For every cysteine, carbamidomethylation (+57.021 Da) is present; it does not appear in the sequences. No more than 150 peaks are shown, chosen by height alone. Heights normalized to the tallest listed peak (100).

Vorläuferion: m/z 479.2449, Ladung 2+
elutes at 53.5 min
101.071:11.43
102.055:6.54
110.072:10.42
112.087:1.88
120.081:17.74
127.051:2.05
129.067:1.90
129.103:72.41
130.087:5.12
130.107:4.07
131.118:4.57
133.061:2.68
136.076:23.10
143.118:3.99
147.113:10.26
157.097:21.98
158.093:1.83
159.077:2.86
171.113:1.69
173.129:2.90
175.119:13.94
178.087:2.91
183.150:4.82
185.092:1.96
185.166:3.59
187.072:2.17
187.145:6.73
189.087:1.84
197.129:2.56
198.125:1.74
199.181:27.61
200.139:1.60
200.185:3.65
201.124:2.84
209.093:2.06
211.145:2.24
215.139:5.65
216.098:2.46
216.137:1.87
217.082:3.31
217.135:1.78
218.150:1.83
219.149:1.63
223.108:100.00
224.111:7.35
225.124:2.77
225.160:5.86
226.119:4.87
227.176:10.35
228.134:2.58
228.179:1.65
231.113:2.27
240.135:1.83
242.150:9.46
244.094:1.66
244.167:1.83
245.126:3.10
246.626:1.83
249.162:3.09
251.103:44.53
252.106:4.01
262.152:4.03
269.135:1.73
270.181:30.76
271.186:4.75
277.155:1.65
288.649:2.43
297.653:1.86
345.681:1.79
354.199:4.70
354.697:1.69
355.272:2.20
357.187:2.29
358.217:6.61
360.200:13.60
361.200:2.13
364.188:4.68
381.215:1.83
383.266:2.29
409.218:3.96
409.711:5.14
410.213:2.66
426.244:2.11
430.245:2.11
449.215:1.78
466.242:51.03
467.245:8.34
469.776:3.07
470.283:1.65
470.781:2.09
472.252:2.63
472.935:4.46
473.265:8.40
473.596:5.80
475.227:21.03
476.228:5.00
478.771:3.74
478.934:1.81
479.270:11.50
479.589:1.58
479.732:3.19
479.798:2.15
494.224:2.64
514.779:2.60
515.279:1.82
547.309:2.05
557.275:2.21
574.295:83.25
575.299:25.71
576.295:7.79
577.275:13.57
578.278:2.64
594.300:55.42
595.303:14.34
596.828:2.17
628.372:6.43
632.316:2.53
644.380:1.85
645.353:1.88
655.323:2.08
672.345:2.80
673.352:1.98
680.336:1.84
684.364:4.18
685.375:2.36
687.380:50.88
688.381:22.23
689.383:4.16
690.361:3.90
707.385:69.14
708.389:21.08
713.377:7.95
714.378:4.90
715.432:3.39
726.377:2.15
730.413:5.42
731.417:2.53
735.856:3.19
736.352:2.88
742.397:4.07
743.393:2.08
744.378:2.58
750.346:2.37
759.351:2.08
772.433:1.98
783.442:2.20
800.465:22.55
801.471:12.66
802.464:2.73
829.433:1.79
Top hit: SYLQGFSR
How sure: 0.99
Mass error: +3.8 ppm
Explained intensity: 41%
Bonds covered: 6 of 7
Measured neutral mass: 956.475 Da
Stretches of unproven order: S1-Y2
Interpreted peaks: {"101.071": "imm. Q", "112.087": "imm. R-NH3", "120.081": "imm. F", "136.076": "imm. Y", "158.093": "y1-NH3", "175.119": "y1", "223.108": "a2", "224.111": "a2 isotope", "242.150": "LQ internal", "245.126": "y2-NH3", "249.162": "YL-CO internal", "251.103": "b2", "252.106": "b2 isotope", "262.152": "y2", "277.155": "YL internal", "288.649": "y5-H2O^2+", "297.653": "y5^2+", "345.681": "y6-NH3^2+", "354.199": "y6^2+", "354.697": "y6^2+ isotope", "364.188": "b3", "409.218": "y3", "449.215": "y4-NH3", "466.242": "y4", "467.245": "y4 isotope", "576.295": "y5-H2O", "577.275": "y5-NH3", "578.278": "y5-NH3 isotope", "594.300": "y5", "595.303": "y5 isotope", "690.361": "y6-NH3", "707.385": "y6", "708.389": "y6 isotope"}

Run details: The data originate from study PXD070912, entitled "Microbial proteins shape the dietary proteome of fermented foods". Bead-beating lysis in 5% SDS, S-Trap digestion with trypsin, 1 µg peptides on 75 cm PepMap C18 nanoLC, 140 min gradient, Orbitrap Exploris 480 DDA top-15. Experimental condition: material: tempeh; extract: SDS lysate, S-Trap tryptic peptides. Proteins were subjected to digestion with trypsin. Recorded with HCD fragmentation (instrument: Orbitrap Exploris 480).